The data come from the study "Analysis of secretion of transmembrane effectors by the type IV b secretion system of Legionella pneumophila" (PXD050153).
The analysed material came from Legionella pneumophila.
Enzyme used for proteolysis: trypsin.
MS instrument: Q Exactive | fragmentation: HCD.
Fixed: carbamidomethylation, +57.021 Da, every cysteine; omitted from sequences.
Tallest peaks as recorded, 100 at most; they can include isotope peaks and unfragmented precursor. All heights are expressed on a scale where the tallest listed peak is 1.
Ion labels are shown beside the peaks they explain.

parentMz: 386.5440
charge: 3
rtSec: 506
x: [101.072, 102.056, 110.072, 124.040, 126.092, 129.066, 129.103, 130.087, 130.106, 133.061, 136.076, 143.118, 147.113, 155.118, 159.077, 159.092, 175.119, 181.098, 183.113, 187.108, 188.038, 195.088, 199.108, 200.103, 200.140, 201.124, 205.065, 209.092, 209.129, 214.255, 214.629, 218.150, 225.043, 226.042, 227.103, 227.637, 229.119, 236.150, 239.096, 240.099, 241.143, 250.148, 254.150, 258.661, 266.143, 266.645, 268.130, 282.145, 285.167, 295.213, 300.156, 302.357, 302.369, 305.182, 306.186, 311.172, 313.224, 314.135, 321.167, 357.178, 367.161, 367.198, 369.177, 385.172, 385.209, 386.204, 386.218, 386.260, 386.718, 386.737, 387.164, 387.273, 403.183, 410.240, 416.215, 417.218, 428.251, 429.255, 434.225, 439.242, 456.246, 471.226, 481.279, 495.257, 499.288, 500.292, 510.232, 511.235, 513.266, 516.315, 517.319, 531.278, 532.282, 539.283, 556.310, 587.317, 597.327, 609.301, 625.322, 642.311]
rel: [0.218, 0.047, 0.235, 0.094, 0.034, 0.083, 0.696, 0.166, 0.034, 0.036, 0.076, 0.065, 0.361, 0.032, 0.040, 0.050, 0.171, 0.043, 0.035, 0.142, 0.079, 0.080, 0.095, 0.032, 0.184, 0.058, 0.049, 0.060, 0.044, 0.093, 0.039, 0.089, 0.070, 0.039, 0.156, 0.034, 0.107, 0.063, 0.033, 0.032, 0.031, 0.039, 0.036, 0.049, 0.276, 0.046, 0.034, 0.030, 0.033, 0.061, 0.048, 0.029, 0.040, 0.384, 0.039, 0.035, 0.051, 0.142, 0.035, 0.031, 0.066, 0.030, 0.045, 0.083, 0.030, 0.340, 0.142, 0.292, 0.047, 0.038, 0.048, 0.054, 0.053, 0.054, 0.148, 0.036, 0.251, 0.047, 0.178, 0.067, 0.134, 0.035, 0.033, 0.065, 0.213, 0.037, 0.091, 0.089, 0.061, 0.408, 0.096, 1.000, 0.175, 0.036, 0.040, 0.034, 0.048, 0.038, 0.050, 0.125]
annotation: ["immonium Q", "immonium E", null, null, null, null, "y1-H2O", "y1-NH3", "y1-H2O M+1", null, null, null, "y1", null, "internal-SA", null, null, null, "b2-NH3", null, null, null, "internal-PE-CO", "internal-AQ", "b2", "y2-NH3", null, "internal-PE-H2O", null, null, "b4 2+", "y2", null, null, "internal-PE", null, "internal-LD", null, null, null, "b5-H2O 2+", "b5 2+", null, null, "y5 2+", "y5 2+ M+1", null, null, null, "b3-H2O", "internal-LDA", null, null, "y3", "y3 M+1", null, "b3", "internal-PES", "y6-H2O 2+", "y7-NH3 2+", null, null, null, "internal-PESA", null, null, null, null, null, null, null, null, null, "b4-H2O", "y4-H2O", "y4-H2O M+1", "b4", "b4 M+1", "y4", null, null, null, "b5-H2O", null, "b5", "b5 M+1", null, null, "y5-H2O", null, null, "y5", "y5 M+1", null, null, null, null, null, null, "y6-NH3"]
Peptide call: AKLDAQPESAK (99%)
Modified residues: none
Formula: C49H84N14O18
Calculated monoisotopic mass: 1156.6088 Da
Residues the ladder does not order: A1-K2